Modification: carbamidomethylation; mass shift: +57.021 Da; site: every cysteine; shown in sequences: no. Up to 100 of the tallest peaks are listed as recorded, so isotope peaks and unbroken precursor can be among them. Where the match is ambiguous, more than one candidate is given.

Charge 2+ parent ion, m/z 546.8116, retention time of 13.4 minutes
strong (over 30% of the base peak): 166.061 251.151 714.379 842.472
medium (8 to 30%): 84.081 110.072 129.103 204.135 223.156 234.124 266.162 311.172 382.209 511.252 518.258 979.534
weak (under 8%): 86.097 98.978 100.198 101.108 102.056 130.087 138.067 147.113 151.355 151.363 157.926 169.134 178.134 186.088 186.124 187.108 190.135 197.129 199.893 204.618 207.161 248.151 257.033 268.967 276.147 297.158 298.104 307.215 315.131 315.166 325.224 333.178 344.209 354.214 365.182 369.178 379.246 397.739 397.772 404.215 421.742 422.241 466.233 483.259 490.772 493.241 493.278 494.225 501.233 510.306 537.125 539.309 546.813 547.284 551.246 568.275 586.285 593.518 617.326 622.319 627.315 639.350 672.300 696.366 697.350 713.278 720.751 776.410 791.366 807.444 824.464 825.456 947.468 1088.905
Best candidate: IHKPVNAEGK
Assignment confidence: 99%
Theoretical neutral mass: 1091.6087 Da
Mass error: -0.1 ppm
Cleavages seen: 9 of 9
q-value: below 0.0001
Measured neutral mass: 1091.609 Da
Order taken from the database: none
Peaks accounted for:
714.379 y7+
251.151 b2+
842.472 y8+
110.072 immonium H
129.103 y1-H2O+
266.162 internal HK
223.156 a2+
511.252 internal PVNAE
518.258 y5+
979.534 y9+
204.135 y2+
311.172 internal PVN
84.081 immonium K-NH3
382.209 internal PVNA
824.464 y8-H2O+
696.366 y7-H2O+
825.456 y8-NH3+
404.215 y4+
697.350 y7-NH3+
617.326 y6+
86.097 immonium L/I
186.124 y2-H2O+
315.166 y3-H2O+
186.088 internal NA
315.131 internal NAE
546.813 prec++
333.178 y3+
169.134 internal PV-CO
501.233 y5-NH3+
379.246 b3+
147.113 y1+
197.129 internal PV
130.087 y1-NH3+
421.742 y8++
101.108 immonium K
568.275 internal PVNAEG
325.224 internal KPV
187.108 y2-NH3+
102.056 immonium E

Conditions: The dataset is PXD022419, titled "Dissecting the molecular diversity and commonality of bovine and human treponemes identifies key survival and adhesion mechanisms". Conditions of this sample: organism: Treponema phagedenis; material: cell pellet. Enzyme: trypsin. Run on Q Exactive.